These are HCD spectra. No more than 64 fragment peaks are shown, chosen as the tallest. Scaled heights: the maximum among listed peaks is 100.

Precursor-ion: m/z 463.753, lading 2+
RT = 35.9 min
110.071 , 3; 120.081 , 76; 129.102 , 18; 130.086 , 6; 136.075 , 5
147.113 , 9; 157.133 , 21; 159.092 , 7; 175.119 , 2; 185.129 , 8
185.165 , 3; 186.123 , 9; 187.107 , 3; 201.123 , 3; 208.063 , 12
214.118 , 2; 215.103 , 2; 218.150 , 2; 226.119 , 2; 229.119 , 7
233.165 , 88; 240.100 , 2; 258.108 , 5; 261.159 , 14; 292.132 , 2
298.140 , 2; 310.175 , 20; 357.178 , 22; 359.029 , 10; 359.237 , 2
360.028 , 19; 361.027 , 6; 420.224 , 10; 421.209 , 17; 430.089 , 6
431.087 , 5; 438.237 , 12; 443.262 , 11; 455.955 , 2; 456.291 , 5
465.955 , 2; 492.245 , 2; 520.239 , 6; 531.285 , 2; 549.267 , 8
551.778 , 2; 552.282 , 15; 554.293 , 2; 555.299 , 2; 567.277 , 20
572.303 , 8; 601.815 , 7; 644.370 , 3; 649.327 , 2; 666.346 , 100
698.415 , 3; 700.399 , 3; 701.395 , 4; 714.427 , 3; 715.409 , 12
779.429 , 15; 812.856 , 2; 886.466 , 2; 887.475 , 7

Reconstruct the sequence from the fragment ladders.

The precursor at m/z 463.753, charge 2+, has a neutral mass of 925.491 Da.

y-ion series, C-terminus onward, starting at 19.018 (water plus a proton):
y1 147.113: +128.095 = K
y2 310.175: +163.062 = Y
y3 438.237: +128.062 = Q
y4 567.277: +129.040 = E
y5 666.346: +99.069 = V
y6 779.429: +113.083 = L/I
What remains between the final y ion and the whole peptide (MH+)? 147.07 = F

For the matched peptide, FIVEQYK, the calculated mass is 925.491 Da. The steps do not tell L from I, so the letters chosen there are not shown by the ladders.

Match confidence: 99%
Marked peaks:
mz,ion
120.08,imm(F)
129.10,y(1)-H2O
130.09,y(1)-NH3
136.08,imm(Y)
147.11,y(1)
201.12,int. VE-CO
229.12,int. VE
233.17,a(2)
240.10,int. EQ-H2O
258.11,int. EQ
261.16,b(2)
292.13,int. QY
310.18,y(2)
357.18,int. VEQ
420.22,y(3)-H2O
421.21,y(3)-NH3
438.24,y(3)
520.24,int. VEQY
549.27,y(4)-H2O
567.28,y(4)
666.35,y(5)
779.43,y(6)